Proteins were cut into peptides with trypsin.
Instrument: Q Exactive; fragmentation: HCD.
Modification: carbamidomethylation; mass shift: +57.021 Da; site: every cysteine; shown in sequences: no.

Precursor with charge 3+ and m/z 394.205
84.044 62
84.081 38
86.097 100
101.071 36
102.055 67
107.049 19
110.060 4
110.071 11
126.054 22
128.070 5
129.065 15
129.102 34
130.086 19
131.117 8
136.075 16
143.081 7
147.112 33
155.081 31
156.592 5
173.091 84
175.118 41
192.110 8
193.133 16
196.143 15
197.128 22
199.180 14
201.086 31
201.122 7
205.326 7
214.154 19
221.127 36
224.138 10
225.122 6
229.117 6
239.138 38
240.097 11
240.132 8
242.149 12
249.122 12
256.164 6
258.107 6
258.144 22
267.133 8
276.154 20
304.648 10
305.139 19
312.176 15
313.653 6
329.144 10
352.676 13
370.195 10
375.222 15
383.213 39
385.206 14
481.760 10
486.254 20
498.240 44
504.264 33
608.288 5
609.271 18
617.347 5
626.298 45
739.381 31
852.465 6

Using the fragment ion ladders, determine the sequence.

At charge 3+, a precursor m/z of 394.205 gives a neutral mass of 1179.593 Da.

y series, read from the C-terminus, beginning at water plus a proton (19.018):
y1 175.118: +156.100 = R
y2 312.176: +137.058 = H
y3 383.213: +71.037 = A
y4 498.240: +115.027 = D
y5 626.298: +128.058 = Q
y6 739.381: +113.083 = L/I
y7 852.465: +113.084 = L/I
The whole peptide (MH+) lies 328.14 above the last y ion, matching a gap of unknown composition

b series, N-terminal end first, starting from the mass of a proton (1.007):
b2 201.086: +200.079 = perhaps A + E (order unknown)
b3 329.144: +128.058 = Q

Putting the steps together: [200.079 Da]QLLQDAHR. This is not a full sequence. Leu and Ile weigh the same, so both are written L.

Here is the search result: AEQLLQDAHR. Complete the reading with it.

200.079: AE, 200.080 by calculation
Total: 1179.600 Da calculated, 1179.593 Da from the precursor.

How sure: 99%
Ions assigned:
* 84.044 = imm(E-H2O)
* 86.097 = imm(L/I)
* 101.071 = imm(Q)
* 102.055 = imm(E)
* 110.071 = imm(H)
* 156.592 = y2++
* 173.091 = a2
* 175.118 = y1
* 192.110 = y3++
* 201.086 = b2
* 214.154 = int QL-CO
* 240.097 = int EQ-H2O
* 242.149 = int QL
* 258.107 = int EQ
* 304.648 = y5-H2O++
* 305.139 = y5-NH3++
* 312.176 = y2
* 313.653 = y5++
* 329.144 = b3
* 370.195 = y6++
* 383.213 = y3
* 481.760 = y8-H2O++
* 498.240 = y4
* 608.288 = y5-H2O
* 609.271 = y5-NH3
* 626.298 = y5
* 739.381 = y6
* 852.465 = y7